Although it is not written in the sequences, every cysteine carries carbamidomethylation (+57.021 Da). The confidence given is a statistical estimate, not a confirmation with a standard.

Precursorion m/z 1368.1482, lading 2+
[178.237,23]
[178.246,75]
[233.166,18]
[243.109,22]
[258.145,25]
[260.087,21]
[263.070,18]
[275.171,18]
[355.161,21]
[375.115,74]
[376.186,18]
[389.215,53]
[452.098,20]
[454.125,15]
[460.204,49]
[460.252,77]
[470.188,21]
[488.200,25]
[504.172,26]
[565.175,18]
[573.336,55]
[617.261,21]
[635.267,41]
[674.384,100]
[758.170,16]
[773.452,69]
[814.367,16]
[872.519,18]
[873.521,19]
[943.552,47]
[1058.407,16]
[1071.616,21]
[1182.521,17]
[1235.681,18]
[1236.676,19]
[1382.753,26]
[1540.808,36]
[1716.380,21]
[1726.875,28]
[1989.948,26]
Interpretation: SGDDIFLM(+15.99)DGEGTFYQAVVTLANQK [99%]
PTMs: oxidation on M8
Formula: C120H183N29O42S
Precursor error: +0.8 ppm
Backbone bonds with an ion: 13 of 24
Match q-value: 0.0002
Neutral mass: 2734.282 Da
Order not shown by the fragments: S1-D3, L7-Y15, Q24-K25
Assignments:
[178.237,23] "n/a"
[178.246,75] "n/a"
[233.166,18] "n/a"
[243.109,22] "int(NQ)"
[258.145,25] "y2-17"
[260.087,21] "b3"
[263.070,18] "int(M(+15.99)D)"
[275.171,18] "y2"
[355.161,21] "n/a"
[375.115,74] "b4"
[376.186,18] "int(DIF)"
[389.215,53] "y3"
[452.098,20] "n/a"
[454.125,15] "n/a"
[460.204,49] "a5"
[460.252,77] "y4"
[470.188,21] "b5-18"
[488.200,25] "b5"
[504.172,26] "n/a"
[565.175,18] "n/a"
[573.336,55] "y5"
[617.261,21] "b6-18"
[635.267,41] "b6"
[674.384,100] "y6"
[758.170,16] "n/a"
[773.452,69] "y7"
[814.367,16] "n/a"
[872.519,18] "y8"
[873.521,19] "y8 13C"
[943.552,47] "y9"
[1058.407,16] "n/a"
[1071.616,21] "y10"
[1182.521,17] "n/a"
[1235.681,18] "n/a"
[1236.676,19] "n/a"
[1382.753,26] "n/a"
[1540.808,36] "n/a"
[1716.380,21] "n/a"
[1726.875,28] "n/a"
[1989.948,26] "n/a"

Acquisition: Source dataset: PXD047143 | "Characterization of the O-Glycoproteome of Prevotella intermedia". Sample source (organism): Prevotella intermedia ATCC 25611 = DSM 20706. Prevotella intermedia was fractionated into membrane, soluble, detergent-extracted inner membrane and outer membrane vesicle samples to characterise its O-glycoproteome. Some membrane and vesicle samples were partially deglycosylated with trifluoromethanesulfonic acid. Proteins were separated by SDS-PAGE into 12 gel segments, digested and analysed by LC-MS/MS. Proteolysis: trypsin. Spectra were acquired by HCD fragmentation; the instrument was Orbitrap Fusion Lumos.